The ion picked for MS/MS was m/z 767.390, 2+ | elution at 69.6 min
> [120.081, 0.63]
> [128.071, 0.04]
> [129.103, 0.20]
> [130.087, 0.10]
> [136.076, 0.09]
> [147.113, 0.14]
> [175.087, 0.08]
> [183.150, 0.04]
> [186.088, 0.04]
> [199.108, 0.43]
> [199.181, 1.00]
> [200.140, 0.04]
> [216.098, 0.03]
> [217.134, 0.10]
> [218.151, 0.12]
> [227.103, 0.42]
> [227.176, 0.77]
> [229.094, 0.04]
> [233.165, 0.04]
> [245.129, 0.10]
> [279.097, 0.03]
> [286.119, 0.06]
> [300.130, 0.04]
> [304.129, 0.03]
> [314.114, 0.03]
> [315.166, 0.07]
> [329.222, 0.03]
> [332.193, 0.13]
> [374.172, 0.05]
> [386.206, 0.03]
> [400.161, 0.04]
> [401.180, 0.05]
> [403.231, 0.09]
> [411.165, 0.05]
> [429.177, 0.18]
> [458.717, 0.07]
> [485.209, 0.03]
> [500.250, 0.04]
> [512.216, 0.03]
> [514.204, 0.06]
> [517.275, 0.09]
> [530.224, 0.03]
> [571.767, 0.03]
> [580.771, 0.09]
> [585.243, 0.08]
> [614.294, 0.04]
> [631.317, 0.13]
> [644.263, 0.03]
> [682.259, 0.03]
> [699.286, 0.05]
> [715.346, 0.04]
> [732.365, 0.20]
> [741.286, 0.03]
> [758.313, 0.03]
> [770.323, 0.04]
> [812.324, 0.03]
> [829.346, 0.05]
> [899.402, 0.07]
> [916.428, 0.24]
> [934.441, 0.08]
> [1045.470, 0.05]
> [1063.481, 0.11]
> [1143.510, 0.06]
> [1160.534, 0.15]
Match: ILFPEW(ox)TNNANAK
Estimated confidence: high, 90%
Mods: oxidation on W6 | Formula: C70H104N18O21 | Matched intensity: 87% | Cleavages seen: 11 of 12 | From protein: Flagellar filament outer layer protein (flaA, Q73M00) | Residues: 120-132 | Protein's organism: Treponema denticola | Measured neutral mass: 1532.765 Da | Stretches of unproven order: none
Peak assignments: 120.081: Imm-F, 129.103: y1-H2O+, 130.087: y1-NH3+, 147.113: y1+, 186.088: internal NA, 199.108: internal PE-CO, 199.181: a2+, 200.140: y2-H2O+, 216.098: internal TN, 217.134: internal FP-CO, 218.151: y2+, 227.103: internal PE, 227.176: b2+, 229.094: internal NN, 245.129: internal FP, 286.119: internal W(ox)T-H2O, 300.130: internal NNA, 304.129: internal W(ox)T, 315.166: y3-NH3+, 332.193: y3+, 374.172: internal FPE, 386.206: y4-NH3+, 401.180: internal TNNA, 403.231: y4+, 411.165: internal PEW(ox)-H2O, 429.177: internal PEW(ox), 458.717: y8-H2O++, 500.250: y5-NH3+, 517.275: y5+, 530.224: internal PEW(ox)T, 571.767: y10-H2O++, 580.771: y10++, 614.294: y6-NH3+, 631.317: y6+, 732.365: y7+, 758.313: internal PEW(ox)TNN, 916.428: y8-H2O+, 934.441: y8+, 1045.470: y9-H2O+, 1063.481: y9+, 1143.510: y10-NH3+, 1160.534: y10+

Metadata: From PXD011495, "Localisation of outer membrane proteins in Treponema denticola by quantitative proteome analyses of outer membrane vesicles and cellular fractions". Sample source (organism): Treponema denticola ATCC 35405. Recorded for this sample: strain: ATCC 35405. The protease here was trypsin. The fragmentation method was HCD, and the measurements were made on Q Exactive.